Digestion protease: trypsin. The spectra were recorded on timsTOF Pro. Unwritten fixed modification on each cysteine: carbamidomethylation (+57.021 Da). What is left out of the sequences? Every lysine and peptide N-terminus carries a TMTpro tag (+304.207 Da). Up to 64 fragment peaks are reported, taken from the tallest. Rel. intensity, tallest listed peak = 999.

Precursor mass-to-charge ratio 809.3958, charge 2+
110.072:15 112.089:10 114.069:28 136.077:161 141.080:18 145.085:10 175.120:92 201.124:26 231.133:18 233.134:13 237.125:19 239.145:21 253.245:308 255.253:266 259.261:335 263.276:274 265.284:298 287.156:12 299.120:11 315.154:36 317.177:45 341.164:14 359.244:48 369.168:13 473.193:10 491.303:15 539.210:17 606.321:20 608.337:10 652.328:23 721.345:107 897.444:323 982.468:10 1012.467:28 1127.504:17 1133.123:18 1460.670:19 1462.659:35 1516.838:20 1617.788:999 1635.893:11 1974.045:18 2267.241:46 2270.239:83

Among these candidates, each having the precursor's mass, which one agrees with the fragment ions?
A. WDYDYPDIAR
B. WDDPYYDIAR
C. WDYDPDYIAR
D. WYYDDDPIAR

B: WDDPYYDIAR.

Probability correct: 99%
Peak labels: 136.077 (immonium Y) | 175.120 (y1) | 359.244 (y3) | 491.303 (b1) | 606.321 (b2) | 721.345 (b3) | 897.444 (y7) | 1012.467 (y8) | 1127.504 (y9) | 1617.788 (prec)